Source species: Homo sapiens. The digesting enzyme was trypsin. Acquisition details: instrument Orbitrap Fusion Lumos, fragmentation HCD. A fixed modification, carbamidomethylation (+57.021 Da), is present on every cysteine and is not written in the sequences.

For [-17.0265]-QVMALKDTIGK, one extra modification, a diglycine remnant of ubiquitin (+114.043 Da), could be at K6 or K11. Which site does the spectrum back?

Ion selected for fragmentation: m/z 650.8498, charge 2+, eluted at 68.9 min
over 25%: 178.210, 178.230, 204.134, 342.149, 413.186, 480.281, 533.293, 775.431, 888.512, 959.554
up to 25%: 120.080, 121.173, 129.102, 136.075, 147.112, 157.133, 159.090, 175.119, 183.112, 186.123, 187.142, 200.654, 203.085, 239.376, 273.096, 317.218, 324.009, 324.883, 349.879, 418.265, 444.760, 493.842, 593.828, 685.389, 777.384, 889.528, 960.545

Modified at K6: [-17.0265]-QVMALK[+114.0429]DTIGK. For y2 at 204.134, y4 at 418.265 and y5 at 533.293, K6 gives a match and placement on K11 gives none.

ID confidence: 0.99
Fragment ions: y1-18 129.102; y1 147.112; a2 183.112; y2-18 186.123; int. MA 203.085; y2 204.134; y3 317.218; b3 342.149; b4 413.186; y4 418.265; y7^2 444.760; y8^2 480.281; y5 533.293; y6 775.431; y7 888.512; y8 959.554